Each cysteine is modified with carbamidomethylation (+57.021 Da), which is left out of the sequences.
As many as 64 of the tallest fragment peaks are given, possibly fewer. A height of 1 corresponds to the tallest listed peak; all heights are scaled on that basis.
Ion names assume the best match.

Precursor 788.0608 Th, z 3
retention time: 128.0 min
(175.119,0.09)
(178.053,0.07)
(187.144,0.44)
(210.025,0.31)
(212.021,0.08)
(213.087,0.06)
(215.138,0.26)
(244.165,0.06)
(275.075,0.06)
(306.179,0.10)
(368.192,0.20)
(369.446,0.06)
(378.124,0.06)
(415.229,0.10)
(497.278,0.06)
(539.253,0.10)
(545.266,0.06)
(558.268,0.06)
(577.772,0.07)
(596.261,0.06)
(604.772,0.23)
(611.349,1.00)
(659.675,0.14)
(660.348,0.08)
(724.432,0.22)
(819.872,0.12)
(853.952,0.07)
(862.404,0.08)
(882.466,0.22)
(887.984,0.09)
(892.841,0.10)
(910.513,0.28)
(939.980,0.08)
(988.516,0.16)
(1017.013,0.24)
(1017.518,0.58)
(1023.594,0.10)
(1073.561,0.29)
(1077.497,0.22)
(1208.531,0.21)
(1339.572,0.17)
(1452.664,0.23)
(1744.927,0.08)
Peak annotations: 611.349 is y(6), 910.513 is y(8), 604.772 is b(10)(2+), 1452.664 is b(12), 724.432 is y(7), 1077.497 is b(9), 1208.531 is b(10), 368.192 is internal PVGN, 1339.572 is b(11), 819.872 is b(13)(2+), 415.229 is y(4), 306.179 is y(6)(2+), 1023.594 is y(9), 539.253 is b(9)(2+), 862.404 is b(7), 596.261 is b(10)-NH3(2+), 244.165 is y(2)
Peptide: VYARNEETNMMLWIPVGNPK [0.90]
Calculated monoisotopic mass: 2361.1610 Da | Mass error: -0.2 ppm | Backbone bonds with an ion: 9 of 19 | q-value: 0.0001 | Measured neutral mass: 2361.161 Da | Order not fixed by the main ion series: V1-E7, T8-N9, P15-V16, G17-N18, P19-K20

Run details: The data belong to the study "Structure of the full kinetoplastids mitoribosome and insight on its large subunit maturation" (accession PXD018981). The study's record names Leishmania tarentolae and Trypanosoma cruzi cruzi. Cryo-EM study of mitoribosomes purified from the kinetoplastid parasites Leishmania tarentolae and Trypanosoma cruzi. Proteomics of the purified mitoribosome samples identifies their protein composition. The two species are analysed separately, without a treatment comparison. Proteins were cut into peptides with trypsin. Instrument used: Q Exactive.